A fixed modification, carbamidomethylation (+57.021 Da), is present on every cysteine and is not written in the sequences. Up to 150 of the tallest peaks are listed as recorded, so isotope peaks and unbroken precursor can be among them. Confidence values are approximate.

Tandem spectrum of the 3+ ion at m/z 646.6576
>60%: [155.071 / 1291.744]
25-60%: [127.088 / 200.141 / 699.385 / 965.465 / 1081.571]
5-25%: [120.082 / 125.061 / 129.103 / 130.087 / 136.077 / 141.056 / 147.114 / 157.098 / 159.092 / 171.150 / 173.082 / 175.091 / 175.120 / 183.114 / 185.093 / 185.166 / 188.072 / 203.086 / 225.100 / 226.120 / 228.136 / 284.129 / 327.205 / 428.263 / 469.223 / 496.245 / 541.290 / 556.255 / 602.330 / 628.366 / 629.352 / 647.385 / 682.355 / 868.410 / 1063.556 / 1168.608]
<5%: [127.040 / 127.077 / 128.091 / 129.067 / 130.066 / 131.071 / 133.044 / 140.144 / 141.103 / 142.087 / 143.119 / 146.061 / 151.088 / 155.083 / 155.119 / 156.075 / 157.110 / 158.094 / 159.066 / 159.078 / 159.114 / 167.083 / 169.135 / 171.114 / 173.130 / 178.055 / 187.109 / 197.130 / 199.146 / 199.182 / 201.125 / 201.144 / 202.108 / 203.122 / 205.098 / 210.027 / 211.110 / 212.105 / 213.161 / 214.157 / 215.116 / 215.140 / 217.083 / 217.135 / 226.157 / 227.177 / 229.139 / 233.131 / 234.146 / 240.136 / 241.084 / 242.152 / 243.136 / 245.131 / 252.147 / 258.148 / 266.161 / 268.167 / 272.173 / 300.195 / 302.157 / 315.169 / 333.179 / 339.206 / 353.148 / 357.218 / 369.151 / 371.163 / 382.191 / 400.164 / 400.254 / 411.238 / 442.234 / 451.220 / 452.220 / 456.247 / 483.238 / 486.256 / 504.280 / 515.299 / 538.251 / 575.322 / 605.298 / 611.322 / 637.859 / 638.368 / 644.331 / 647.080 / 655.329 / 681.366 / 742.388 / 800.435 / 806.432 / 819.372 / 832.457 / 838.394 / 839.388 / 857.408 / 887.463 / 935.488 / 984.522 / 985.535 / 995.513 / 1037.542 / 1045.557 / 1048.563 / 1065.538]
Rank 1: AMVSPFHSPPSTPSSPGVR
ID confidence: 99%
Also possible: n/a
Elemental formula: C85H132N24O26S
Monoisotopic mass: 1936.9465 Da
Precursor error: +2.3 ppm
Intensity explained: 25%
Cleavages seen: 12 of 18
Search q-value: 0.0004
Protein: CapZ-interacting protein (RCSD1, Q6JBY9)
Residues: 113-131
Order taken from the database: A1-M2, S4-H7, P16-V18
Fragment matches: Imm-F = 120.082, y1-H2O+ = 157.110, y1-NH3+ = 158.094, a2+ = 175.091, y1+ = 175.120, b2+ = 203.086, y5++ = 258.148, b3+ = 302.157, int(PFH) = 382.191, y4-NH3+ = 411.238, y4+ = 428.263, int(SPFH) = 469.223, y5+ = 515.299, y11++ = 541.290, y6+ = 602.330, y13-H2O++ = 644.331, y7-H2O+ = 681.366, y7-NH3+ = 682.355, y7+ = 699.385, y8+ = 800.435, b8-H2O+ = 839.388, b8+ = 857.408, y9+ = 887.463, y10+ = 984.522, y11-H2O+ = 1063.556, y11+ = 1081.571, y12+ = 1168.608

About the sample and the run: The sample was sourced from Homo sapiens. Protein cleavage by trypsin. Measurements were performed with Q Exactive as the instrument. Fragment peaks have been charge-reduced to 1+ wherever their charge could be determined.